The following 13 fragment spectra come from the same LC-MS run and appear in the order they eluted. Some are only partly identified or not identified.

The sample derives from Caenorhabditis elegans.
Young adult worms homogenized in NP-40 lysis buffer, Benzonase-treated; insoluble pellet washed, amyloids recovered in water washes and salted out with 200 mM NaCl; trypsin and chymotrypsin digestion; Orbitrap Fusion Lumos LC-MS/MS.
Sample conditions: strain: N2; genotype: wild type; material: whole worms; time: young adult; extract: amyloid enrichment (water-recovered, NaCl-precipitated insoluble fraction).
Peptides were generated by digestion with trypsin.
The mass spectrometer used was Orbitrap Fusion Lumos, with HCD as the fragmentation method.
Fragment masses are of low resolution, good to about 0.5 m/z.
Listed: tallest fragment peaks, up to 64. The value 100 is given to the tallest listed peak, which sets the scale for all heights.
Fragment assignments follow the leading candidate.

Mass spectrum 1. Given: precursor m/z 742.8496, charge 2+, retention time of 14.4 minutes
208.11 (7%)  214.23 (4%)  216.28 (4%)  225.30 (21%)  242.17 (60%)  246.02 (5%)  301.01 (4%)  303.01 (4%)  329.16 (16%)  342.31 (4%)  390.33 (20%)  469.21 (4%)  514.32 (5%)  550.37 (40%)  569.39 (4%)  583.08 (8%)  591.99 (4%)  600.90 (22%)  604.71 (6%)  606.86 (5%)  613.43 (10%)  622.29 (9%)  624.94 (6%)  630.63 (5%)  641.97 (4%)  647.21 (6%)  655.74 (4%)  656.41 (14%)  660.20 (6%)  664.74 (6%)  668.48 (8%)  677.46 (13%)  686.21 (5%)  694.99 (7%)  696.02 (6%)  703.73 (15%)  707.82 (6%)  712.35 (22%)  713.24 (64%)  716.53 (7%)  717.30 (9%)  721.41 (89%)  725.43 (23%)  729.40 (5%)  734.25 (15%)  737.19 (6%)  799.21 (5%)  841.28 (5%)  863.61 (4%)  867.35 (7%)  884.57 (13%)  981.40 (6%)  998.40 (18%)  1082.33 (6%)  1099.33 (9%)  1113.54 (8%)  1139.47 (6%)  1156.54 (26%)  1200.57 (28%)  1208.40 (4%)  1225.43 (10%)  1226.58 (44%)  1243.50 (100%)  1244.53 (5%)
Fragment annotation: 303.01 [y(2)+] | 390.33 [y(3)+] | 713.24 [y(5)+] | 884.57 [y(6)+] | 998.40 [y(7)+] | 1099.33 [y(8)+] | 1156.54 [y(9)+] | 1243.50 [y(10)+] | 622.29 [y(10)++] | 242.17 [b(2)+] | 329.16 [b(3)+] | 867.35 [y(6)-NH3+] | 981.40 [y(7)-NH3+] | 1139.47 [y(9)-NH3+] | 1225.43 [y(10)-H2O+] | 613.43 [y(10)-H2O++] | 677.46 [y(11)-H2O++] | 469.21 [b(5)-H2O+] | 214.23 [a(2)+] | 550.37 [y(8)++ or y(4)+] | 1244.53 [y(10)+ iso1]
Likeliest peptide: LQSGTNK(carb)YC(cam)SQR
P(correct): 90%
Theoretical neutral mass: 1483.6838 Da
Species: Caenorhabditis elegans
Observed mass: 1483.685 Da
Stretches of unproven order: L1-Q2, Y8-C9, Q11-R12

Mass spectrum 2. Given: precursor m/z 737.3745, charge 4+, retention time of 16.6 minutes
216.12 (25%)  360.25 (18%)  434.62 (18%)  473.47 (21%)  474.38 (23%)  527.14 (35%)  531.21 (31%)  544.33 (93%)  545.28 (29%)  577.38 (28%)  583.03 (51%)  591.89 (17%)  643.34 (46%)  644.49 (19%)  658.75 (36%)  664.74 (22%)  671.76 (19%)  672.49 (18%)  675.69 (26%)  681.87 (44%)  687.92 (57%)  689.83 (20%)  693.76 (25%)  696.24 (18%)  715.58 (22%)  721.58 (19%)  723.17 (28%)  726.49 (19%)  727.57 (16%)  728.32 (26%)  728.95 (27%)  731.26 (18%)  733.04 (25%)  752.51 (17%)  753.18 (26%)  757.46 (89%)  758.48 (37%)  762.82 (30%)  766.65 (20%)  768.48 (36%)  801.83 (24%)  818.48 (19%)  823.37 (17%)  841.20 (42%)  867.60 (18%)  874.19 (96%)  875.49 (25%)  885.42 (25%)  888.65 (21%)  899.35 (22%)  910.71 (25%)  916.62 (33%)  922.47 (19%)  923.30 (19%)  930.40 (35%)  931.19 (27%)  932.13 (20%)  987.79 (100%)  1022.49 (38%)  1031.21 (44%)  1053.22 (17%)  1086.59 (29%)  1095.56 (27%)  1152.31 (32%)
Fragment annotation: 360.25 [y(4)+] | 544.33 [y(6)+] | 643.34 [y(7)+] | 757.46 [y(8)+] | 885.42 [y(9)+] | 1086.59 [y(11)+] | 664.74 [y(13)++] | 916.62 [y(25)+++] | 752.51 [b(13)++] | 874.19 [b(15)++] | 583.03 [b(15)+++] | 930.40 [b(16)++] | 987.79 [b(17)++] | 658.75 [b(17)+++] | 1031.21 [b(18)++] | 687.92 [b(18)+++] | 1152.31 [b(20)++] | 768.48 [b(20)+++] | 545.28 [y(6)+ iso1] | 644.49 [y(7)+ iso1] | 758.48 [y(8)+ iso1]
Likeliest peptide: VVESSVKEHQEHNNELNSQNVALAAAK isolated at M+1
P(correct): 98%
Theoretical neutral mass: 2944.4639 Da
Species: Caenorhabditis elegans
Observed mass: 2945.469 Da (M+1 peak)
Stretches of unproven order: E3-N13, A22-L23, A24-K27

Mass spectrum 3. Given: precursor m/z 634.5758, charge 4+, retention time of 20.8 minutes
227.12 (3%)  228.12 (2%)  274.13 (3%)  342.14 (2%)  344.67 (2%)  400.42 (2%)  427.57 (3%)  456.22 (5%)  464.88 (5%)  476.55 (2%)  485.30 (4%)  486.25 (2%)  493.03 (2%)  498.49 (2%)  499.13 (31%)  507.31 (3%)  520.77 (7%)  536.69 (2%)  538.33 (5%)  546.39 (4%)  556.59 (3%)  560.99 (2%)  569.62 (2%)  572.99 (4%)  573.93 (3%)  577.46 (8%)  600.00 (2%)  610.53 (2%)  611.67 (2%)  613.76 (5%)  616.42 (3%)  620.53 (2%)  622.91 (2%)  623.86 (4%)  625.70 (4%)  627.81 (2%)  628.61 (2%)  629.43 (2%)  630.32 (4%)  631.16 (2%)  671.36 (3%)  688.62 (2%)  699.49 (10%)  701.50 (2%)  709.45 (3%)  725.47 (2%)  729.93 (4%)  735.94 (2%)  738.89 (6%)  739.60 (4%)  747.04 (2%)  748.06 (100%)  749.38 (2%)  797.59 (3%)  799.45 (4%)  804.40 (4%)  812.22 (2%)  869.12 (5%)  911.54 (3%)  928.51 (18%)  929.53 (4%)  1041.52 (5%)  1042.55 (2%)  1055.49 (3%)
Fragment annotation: 274.13 [y(2)+] | 577.46 [y(10)++] | 699.49 [y(12)++] | 748.06 [y(13)++] | 499.13 [y(13)+++] | 804.40 [y(14)++] | 869.12 [y(15)++] | 671.36 [b(6)+] | 799.45 [b(7)+] | 928.51 [b(8)+] | 1041.52 [b(9)+] | 929.53 [b(8)+ iso1] | 1042.55 [b(9)+ iso1]
Likeliest peptide: VKSENLQEIPEDIAN(deam)RTHGEVR
P(correct): 95%
Theoretical neutral mass: 2534.2725 Da
Species: Caenorhabditis elegans
Observed mass: 2534.274 Da
Stretches of unproven order: V1-L6, E11-D12, I13-E20, V21-R22

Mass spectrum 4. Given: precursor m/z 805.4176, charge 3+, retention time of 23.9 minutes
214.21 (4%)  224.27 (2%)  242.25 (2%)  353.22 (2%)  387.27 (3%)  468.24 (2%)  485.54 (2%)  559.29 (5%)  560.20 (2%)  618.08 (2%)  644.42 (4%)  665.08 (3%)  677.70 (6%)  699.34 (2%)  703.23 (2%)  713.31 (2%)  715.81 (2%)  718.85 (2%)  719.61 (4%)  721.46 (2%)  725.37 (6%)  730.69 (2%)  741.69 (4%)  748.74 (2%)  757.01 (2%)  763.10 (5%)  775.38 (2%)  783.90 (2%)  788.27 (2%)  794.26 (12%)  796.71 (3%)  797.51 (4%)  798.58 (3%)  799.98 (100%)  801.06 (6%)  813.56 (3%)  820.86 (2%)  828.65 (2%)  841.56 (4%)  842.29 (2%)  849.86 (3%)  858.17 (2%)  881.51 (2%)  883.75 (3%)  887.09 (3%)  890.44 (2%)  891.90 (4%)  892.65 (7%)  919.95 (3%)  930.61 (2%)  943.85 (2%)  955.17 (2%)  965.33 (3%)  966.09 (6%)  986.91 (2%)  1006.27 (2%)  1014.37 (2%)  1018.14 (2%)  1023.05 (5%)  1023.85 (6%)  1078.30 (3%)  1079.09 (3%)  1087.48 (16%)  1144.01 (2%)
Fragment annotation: 387.27 [y(3)+] | 559.29 [y(5)+] | 890.44 [y(8)+] | 841.56 [y(15)++] | 891.90 [y(16)++] | 1023.05 [y(18)++] | 1087.48 [y(19)++] | 242.25 [b(2)+] | 353.22 [b(3)-NH3+] | 214.21 [a(2)+] | 560.20 [y(5)+ iso1]
Likeliest peptide: QLQDFTSLKGRLHSEN(deam)GDLVR
P(correct): 95%
Theoretical neutral mass: 2413.2350 Da
Species: Caenorhabditis elegans
Observed mass: 2413.231 Da
Stretches of unproven order: Q1-L2, D4-F5, S7-H13, S14-N16, G17-D18, L19-R21

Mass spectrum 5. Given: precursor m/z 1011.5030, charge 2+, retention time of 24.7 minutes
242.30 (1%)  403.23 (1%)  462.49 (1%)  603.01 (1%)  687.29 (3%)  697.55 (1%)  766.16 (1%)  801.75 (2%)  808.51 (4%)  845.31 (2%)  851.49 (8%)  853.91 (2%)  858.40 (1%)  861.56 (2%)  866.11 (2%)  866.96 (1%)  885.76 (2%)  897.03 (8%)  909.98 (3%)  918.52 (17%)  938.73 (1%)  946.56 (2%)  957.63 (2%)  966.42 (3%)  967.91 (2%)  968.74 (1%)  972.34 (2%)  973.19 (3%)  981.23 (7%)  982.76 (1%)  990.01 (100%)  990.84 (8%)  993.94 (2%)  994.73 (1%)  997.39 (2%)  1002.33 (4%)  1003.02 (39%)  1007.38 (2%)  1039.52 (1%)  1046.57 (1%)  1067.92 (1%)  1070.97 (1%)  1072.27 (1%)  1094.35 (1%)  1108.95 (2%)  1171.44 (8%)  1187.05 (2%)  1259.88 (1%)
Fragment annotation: 851.49 [y(7)+] | 966.42 [y(8)+] | 918.52 [y(15)++] | 687.29 [b(6)+] | 1171.44 [b(10)+] | 1002.33 [parent-H2O++]
Likeliest peptide: ADEQSRQLQDFTSLK(carb)GR
P(correct): 85%
Theoretical neutral mass: 2020.9926 Da
Species: Caenorhabditis elegans
Observed mass: 2020.991 Da
Stretches of unproven order: A1-D2, E3-R6, Q7-Q9, F11-R17

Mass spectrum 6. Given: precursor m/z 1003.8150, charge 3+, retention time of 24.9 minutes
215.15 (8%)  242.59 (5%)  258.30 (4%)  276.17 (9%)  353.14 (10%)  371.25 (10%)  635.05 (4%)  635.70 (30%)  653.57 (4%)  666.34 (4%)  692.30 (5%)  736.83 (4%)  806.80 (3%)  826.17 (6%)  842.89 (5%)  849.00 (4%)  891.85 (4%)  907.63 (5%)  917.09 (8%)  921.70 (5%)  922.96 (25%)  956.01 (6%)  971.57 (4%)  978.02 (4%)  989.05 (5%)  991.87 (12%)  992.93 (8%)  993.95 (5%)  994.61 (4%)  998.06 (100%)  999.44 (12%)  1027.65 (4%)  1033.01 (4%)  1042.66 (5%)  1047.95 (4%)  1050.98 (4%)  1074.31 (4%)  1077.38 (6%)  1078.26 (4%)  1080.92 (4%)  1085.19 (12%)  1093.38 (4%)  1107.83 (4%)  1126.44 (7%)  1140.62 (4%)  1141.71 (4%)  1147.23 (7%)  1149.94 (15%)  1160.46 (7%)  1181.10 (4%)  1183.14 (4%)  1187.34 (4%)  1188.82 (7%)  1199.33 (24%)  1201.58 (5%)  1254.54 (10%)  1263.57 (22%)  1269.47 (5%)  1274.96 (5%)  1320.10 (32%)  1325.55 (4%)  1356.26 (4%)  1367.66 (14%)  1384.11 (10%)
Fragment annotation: 276.17 [y(2)+] | 1269.47 [y(10)+] | 635.70 [y(10)++] | 1149.94 [y(19)++] | 1199.33 [y(20)++] | 1263.57 [y(21)++] | 1320.10 [y(22)++] | 1384.11 [y(23)++] | 371.25 [b(3)+] | 921.70 [b(16)++] | 999.44 [b(17)++] | 1201.58 [b(20)++] | 1254.54 [y(21)-H2O++] | 353.14 [b(3)-H2O+] | 215.15 [a(2)+] | 1367.66 [b(23)++ or y(11)-NH3+] | 998.06 [parent-H2O+++]
Likeliest peptide: ELQLQVEEEQRN(deam)GADTREQFFNAEK
P(correct): 80%
Also possible: ELQLQ(deam)VEEEQRNGADTREQFFNAEK (5%); ELQLQVEEEQ(deam)RNGADTREQFFNAEK (5%)
The peaks do not settle the modification site.
Species: Caenorhabditis elegans
Observed mass: 3008.423 Da

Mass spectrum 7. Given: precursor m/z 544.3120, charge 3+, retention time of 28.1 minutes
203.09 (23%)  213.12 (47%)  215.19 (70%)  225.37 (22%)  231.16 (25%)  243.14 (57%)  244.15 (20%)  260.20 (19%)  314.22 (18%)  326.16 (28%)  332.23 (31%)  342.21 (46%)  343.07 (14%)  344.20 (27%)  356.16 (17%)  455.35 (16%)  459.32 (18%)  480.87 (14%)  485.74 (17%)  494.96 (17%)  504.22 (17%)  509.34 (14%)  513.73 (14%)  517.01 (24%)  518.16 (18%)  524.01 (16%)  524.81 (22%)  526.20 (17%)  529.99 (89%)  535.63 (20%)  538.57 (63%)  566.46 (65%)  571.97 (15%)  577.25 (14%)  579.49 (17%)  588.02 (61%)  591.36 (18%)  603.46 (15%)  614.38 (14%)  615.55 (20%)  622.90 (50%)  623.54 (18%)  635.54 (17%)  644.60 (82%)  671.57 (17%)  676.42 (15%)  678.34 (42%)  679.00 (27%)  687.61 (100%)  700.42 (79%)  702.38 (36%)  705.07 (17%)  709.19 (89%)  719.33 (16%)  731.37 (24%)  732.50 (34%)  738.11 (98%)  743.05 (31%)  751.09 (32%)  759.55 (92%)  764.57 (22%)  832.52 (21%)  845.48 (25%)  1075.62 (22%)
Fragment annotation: 260.20 [y(2)+] | 591.36 [y(4)+] | 719.33 [y(5)+] | 832.52 [y(6)+] | 480.87 [y(7)++] | 1075.62 [y(8)+] | 588.02 [y(9)++] | 644.60 [y(10)++] | 709.19 [y(11)++] | 759.55 [y(12)++] | 215.19 [b(2)+] | 344.20 [b(3)+] | 743.05 [b(12)++] | 326.16 [b(3)-H2O+]
Likeliest peptide: LTELVDKLQC(cam)K(carb)LK
P(correct): 80%
Observed mass: 1629.914 Da

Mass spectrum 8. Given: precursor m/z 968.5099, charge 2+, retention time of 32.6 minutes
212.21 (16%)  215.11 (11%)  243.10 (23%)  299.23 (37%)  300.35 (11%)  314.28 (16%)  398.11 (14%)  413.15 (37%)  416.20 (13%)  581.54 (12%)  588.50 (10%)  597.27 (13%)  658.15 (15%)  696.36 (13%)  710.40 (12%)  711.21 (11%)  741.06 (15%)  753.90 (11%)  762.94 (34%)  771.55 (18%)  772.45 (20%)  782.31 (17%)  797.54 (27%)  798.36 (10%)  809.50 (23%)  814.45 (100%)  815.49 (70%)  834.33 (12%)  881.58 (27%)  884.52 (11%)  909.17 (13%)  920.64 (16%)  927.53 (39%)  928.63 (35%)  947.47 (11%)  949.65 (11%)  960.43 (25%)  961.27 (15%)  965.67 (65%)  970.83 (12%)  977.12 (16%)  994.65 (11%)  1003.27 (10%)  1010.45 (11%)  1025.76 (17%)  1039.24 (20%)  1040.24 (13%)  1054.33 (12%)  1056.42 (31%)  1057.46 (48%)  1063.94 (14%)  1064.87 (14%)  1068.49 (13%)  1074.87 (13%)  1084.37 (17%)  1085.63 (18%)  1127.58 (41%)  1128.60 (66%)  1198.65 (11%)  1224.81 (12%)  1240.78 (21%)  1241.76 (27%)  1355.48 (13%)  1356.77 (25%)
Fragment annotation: 588.50 [y(4)+] | 814.45 [y(6)+] | 927.53 [y(7)+] | 1056.42 [y(8)+] | 1127.58 [y(9)+] | 1240.78 [y(10)+] | 1355.48 [y(11)+] | 299.23 [b(3)+] | 413.15 [b(4)+] | 581.54 [b(6)+] | 696.36 [b(7)+] | 809.50 [b(8)+]
Likeliest peptide: VAQNPADLAELPEEK(carb)IR
P(correct): 85%
Theoretical neutral mass: 1935.0062 Da
Species: Caenorhabditis elegans
Observed mass: 1935.005 Da
Stretches of unproven order: V1-Q3, P5-A6, P12-E13, E14-R17

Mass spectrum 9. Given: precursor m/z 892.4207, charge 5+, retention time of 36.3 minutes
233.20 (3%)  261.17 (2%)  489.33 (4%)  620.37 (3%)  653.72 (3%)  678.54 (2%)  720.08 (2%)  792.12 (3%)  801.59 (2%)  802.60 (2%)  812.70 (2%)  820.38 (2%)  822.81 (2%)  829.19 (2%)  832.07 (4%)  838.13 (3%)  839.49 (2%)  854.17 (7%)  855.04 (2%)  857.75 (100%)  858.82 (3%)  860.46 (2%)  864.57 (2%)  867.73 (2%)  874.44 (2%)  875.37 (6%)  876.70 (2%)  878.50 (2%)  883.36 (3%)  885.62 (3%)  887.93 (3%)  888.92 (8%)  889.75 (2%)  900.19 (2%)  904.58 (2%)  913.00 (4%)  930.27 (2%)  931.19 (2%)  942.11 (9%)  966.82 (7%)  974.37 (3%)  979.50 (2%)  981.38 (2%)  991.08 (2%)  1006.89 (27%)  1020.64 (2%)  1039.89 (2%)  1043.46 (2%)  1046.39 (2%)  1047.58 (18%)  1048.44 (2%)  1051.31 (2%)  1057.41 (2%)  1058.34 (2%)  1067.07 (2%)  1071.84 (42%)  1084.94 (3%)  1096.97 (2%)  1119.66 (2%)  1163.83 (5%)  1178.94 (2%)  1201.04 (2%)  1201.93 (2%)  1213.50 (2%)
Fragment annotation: 489.33 [y(3)+] | 942.11 [y(16)++]
Likeliest peptide: SSPYC(cam)TDVGRVVGC(cam)PIFHVNVDDPEAVMHVC(cam)NVAADWRK isolated at M+1
P(correct): 85%
Theoretical neutral mass: 4456.0610 Da
Species: Caenorhabditis elegans
Observed mass: 4457.067 Da (M+1 peak)
Stretches of unproven order: S1-D23, P24-D36, W37-K39

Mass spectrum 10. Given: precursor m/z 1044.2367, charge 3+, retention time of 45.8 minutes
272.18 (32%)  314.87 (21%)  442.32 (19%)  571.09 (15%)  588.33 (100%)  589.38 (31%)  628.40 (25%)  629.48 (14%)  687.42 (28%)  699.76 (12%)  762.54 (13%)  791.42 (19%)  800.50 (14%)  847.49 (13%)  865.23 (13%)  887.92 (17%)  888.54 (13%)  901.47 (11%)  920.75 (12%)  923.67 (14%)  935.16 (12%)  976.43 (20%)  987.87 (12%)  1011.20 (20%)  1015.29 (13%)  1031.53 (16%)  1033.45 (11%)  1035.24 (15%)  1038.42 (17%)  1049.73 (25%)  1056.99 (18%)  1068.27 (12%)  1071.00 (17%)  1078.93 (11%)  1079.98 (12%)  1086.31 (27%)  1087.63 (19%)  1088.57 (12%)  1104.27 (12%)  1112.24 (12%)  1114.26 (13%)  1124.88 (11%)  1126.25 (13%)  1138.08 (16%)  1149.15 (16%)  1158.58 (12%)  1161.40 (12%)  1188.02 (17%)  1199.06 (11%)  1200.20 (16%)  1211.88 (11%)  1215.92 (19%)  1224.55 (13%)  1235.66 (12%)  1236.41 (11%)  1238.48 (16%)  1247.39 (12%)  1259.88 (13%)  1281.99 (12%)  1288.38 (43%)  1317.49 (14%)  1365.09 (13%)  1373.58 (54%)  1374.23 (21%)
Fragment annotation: 588.33 [y(6)+] | 687.42 [y(7)+] | 800.50 [y(8)+] | 901.47 [y(9)+] | 923.67 [y(18)++] | 1087.63 [y(21)++] | 1288.38 [y(25)++] | 1373.58 [y(27)++] | 272.18 [b(3)+] | 442.32 [b(5)+] | 589.38 [y(6)+ iso1]
Likeliest peptide: SALIGLSNSLAQEGAKYNILANTLVPTAGSR isolated at M+1
P(correct): 90%
Theoretical neutral mass: 3128.6830 Da
Species: Caenorhabditis elegans
Observed mass: 3129.688 Da (M+1 peak)
Stretches of unproven order: S1-L3, S7-L10, A11-E13, G14-N22, P26-R31

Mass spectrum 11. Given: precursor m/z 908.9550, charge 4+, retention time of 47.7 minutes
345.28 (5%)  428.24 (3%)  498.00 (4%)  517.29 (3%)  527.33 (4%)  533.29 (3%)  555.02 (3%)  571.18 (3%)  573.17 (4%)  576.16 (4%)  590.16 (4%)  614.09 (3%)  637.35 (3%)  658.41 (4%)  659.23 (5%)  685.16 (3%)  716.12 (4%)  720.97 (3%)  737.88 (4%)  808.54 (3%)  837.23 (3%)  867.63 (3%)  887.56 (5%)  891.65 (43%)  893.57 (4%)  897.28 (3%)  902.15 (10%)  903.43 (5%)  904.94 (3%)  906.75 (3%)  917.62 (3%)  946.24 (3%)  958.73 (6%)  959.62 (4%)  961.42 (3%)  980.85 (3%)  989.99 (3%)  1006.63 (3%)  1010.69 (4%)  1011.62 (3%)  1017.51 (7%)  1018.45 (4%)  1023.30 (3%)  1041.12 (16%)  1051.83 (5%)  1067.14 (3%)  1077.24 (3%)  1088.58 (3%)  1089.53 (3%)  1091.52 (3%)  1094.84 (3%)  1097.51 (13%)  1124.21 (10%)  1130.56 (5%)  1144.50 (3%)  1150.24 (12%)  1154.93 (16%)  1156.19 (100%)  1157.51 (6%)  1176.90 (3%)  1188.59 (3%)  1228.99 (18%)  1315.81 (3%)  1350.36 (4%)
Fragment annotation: 345.28 [y(3)+] | 517.29 [y(5)+] | 1017.51 [y(10)+] | 1130.56 [y(11)+] | 1315.81 [y(13)+] | 1097.51 [y(20)++] | 1154.93 [y(21)++] | 808.54 [b(8)+] | 1124.21 [b(31)-H2O+++ or b(31)-NH3+++] | 1018.45 [y(10)+ iso1]
Likeliest peptide: APPSQDVLKEIFN(deam)LYDEELDGKIDGTQVGDVAR
P(correct): 55%
Also possible: APPSQDVLKEIFNLYDEELDGKIDGTQ(deam)VGDVAR (25%)
The peaks do not settle the modification site.
Observed mass: 3631.791 Da

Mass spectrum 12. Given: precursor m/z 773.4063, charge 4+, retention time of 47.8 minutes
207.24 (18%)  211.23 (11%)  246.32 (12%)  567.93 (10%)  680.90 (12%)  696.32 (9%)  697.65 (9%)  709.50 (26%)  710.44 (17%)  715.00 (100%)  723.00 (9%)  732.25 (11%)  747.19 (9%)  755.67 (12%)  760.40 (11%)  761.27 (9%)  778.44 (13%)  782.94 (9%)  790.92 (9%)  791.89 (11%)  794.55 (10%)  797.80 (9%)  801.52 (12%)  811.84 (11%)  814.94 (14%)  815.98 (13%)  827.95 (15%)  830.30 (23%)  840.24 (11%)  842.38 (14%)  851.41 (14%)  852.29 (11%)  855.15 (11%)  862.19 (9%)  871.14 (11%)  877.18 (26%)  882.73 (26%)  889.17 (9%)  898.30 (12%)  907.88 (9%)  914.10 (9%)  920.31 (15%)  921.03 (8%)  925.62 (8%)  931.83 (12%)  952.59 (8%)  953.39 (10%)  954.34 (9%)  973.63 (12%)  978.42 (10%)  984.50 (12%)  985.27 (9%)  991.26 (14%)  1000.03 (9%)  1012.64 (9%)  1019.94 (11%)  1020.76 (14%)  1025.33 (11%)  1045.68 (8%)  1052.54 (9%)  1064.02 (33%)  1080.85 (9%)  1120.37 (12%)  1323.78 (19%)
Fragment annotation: 246.32 [y(2)+] | 984.50 [y(18)++] | 1064.02 [y(20)++] | 1120.37 [y(21)++] | 882.73 [y(24)+++] | 851.41 [b(7)+] | 732.25 [b(14)++] | 207.24 [a(2)+]
Likeliest peptide: AYPIQDYISAGAIVREDLSEAHIIMSVK isolated at M+1
P(correct): 90%
Theoretical neutral mass: 3088.5903 Da
Species: Caenorhabditis elegans
Observed mass: 3089.596 Da (M+1 peak)
Stretches of unproven order: A1-I4, Q5-Y7, S9-A10, G11-V14, R15-S26, V27-K28

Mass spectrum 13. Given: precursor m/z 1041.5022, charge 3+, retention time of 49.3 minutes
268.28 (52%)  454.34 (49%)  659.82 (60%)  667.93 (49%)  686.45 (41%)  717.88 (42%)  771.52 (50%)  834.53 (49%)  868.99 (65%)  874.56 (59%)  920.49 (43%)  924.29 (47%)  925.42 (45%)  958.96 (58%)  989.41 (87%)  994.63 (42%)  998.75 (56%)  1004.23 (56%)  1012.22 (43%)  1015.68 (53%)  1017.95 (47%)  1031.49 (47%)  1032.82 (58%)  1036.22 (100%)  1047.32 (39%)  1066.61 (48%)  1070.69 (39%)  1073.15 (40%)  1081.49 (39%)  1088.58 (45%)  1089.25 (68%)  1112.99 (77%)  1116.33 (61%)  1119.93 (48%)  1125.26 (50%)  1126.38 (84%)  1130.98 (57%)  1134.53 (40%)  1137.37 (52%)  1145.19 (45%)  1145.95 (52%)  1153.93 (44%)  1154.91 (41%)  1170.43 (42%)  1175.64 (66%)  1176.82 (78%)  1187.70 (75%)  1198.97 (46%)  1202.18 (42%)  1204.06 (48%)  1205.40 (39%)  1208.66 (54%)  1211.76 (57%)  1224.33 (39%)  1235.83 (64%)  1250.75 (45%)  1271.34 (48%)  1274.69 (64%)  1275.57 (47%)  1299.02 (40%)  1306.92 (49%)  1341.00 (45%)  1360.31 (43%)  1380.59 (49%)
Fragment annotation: 686.45 [y(6)+] | 874.56 [y(8)+] | 989.41 [y(9)+] | 1088.58 [y(10)+] | 1274.69 [y(11)+] | 771.52 [y(14)++] | 1066.61 [y(19)++] | 1198.97 [y(21)++] | 659.82 [b(12)++] | 1017.95 [b(18)++] | 1275.57 [y(11)+ iso1]
Likeliest peptide: SSASTEYYTRGDYVPGIWVDGMDILAVR isolated at M+1
P(correct): 80%
Observed mass: 3121.485 Da (M+1 peak)